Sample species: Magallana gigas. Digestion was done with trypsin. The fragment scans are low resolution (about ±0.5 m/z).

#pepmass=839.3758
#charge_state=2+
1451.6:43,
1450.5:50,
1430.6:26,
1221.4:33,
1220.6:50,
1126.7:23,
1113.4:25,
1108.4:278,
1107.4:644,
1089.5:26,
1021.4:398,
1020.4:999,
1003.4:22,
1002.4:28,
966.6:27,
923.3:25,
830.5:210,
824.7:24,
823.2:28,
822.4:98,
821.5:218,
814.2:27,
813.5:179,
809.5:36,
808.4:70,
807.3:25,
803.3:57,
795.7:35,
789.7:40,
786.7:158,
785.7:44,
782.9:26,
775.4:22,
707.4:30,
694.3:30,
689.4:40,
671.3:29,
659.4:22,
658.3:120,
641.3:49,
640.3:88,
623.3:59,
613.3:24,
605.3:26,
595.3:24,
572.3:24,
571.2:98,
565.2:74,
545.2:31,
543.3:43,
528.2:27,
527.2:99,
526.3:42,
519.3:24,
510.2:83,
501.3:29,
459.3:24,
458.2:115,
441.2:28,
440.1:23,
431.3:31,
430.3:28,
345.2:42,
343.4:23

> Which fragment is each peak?
  565.2 y5+
  694.3 y6+ +E
  808.4 y7+ +N
  923.3 y8+ +D
  1020.4 y9+ +P
  1107.4 y10+ +S
  1220.6 y11+ +L
  1450.5 y13+ +DD
  782.9 y14++ +N
  458.2 b4+
  571.2 b5+ +L
  658.3 b6+ +S
  1113.4 b10+
  1430.6 b13+ +STE
  1002.4 y9-H2O+
  1089.5 y10-H2O+
  440.1 b4-H2O+
  441.2 b4-NH3+
  640.3 b6-H2O+
  543.3 a5+
  830.5 p-H2O++
  459.3 b4+ 13C
  572.3 b5+ 13C
  659.4 b6+ 13C
  809.5 y7+ 13C
  1021.4 y9+ 13C
  1108.4 y10+ 13C
  1221.4 y11+ 13C
  1451.6 y13+ 13C

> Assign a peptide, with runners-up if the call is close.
{"INDDLSPDNESTETK": "secure, 99%"}

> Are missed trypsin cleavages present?
None.

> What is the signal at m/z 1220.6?
The ion y11+ gives the peak at m/z 1220.6; it corresponds to the last 11 residues (LSPDNESTETK), charge 1+.

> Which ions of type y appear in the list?
y5, y6, y7, y8, y9, y10, y11, y13 and y14.

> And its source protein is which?
RUN and FYVE domain-containing protein 2 (A0A8W8IM92), residues 235 to 249.